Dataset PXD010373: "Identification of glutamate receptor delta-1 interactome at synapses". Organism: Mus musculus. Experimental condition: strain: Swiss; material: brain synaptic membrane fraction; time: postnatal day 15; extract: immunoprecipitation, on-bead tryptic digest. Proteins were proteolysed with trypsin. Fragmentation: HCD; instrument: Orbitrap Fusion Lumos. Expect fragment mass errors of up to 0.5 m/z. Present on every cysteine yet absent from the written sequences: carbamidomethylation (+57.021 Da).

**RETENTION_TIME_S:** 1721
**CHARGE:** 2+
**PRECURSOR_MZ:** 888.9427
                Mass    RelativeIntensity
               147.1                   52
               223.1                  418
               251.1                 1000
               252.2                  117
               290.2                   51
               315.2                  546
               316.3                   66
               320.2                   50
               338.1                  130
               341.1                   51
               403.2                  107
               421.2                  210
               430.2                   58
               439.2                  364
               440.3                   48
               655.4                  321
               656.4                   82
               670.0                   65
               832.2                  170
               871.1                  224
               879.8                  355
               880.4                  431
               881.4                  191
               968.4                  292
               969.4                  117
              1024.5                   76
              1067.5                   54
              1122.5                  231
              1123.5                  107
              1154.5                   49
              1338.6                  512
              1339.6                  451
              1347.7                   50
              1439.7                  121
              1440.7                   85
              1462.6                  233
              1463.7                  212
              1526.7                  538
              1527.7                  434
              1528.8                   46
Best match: HLSTPSSVSPEPQDPAK
P(correct): 0.99
Other possibilities: none close
Molecular formula: C76H121N21O28 | Monoisotopic mass: 1775.8690 Da | Share of listed intensity explained: 85% | Source protein: Rho guanine nucleotide exchange factor 12 (Arhgef12, Q8R4H2) | Location: 629-645 | Precursor neutral mass: 1775.871 Da
Interpreted peaks: y(1) at 147.1, y(3) at 315.2, y(4) at 430.2, y(6) at 655.4, y(8) at 881.4, y(9) at 968.4, y(10) at 1067.5, y(11) at 1154.5, y(13) at 1338.6, y(13)++ at 670.0, y(14) at 1439.7, y(15) at 1526.7, b(2) at 251.1, b(3) at 338.1, b(4) at 439.2, b(11) at 1122.5, b(13) at 1347.7, b(14) at 1462.6, b(3)-H2O at 320.2, b(4)-H2O at 421.2, a(2) at 223.1, precursor-H2O++ at 879.8, b(4) iso1 at 440.3, y(6) iso1 at 656.4, y(9) iso1 at 969.4, b(11) iso1 at 1123.5, y(13) iso1 at 1339.6, y(14) iso1 at 1440.7, b(14) iso1 at 1463.7, y(15) iso1 at 1527.7